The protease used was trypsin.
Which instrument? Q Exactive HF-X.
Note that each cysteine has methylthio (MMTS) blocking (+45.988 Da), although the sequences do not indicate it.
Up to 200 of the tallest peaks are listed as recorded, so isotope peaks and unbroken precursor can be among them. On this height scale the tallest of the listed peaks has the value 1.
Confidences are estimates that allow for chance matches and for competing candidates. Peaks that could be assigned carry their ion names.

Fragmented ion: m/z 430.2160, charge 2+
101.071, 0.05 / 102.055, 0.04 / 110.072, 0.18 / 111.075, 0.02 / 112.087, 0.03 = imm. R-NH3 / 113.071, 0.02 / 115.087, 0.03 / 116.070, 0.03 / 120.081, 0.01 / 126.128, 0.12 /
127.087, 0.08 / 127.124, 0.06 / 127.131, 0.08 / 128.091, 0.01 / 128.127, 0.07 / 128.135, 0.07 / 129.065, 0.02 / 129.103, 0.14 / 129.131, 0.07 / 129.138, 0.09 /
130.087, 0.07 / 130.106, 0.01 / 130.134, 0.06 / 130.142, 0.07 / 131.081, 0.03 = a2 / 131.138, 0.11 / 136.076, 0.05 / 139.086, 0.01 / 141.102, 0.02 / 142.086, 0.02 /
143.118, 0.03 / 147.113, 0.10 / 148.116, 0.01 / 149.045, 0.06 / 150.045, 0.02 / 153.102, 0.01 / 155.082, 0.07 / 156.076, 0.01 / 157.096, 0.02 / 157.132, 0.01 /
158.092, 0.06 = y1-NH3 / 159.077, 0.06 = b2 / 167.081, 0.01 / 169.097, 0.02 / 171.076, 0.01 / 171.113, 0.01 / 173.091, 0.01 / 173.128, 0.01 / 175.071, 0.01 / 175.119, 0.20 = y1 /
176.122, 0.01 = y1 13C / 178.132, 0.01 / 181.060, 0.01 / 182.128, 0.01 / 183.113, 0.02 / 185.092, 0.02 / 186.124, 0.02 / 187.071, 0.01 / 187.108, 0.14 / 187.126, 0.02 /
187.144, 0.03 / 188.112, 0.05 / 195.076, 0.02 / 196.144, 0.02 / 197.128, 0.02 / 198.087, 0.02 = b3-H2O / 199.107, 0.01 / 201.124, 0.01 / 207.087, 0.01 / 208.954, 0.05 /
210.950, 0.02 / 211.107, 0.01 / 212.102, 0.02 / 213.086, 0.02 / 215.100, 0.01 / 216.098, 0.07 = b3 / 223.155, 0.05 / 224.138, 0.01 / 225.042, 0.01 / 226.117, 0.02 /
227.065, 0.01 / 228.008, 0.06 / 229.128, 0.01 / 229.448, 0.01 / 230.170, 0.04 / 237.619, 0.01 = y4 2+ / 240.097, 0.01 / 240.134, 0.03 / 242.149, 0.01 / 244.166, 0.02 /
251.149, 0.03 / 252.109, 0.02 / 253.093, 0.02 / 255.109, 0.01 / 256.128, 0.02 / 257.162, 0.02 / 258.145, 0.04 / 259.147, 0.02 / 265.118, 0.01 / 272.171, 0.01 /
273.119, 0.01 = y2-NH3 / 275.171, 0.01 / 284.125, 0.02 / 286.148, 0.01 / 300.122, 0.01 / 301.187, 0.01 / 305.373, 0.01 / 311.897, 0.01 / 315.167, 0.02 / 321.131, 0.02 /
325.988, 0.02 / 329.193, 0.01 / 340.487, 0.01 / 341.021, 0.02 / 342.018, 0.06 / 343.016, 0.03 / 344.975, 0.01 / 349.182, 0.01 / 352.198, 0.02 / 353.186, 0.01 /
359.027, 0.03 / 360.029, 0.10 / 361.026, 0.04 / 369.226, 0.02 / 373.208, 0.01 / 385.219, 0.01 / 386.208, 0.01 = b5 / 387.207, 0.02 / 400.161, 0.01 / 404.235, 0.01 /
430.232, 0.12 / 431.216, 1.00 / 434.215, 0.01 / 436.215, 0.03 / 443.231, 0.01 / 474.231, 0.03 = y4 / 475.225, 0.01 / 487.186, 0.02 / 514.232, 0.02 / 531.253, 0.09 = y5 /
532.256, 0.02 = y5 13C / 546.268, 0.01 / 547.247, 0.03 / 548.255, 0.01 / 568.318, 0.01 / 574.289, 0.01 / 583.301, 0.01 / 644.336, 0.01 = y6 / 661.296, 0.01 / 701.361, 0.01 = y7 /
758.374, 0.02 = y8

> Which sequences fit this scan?
TGGLGPSDR (confidence 99%)

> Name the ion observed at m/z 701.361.
The peak at m/z 701.361 is the ion y7, which here means the last 7 residues (GLGPSDR), charge 1+.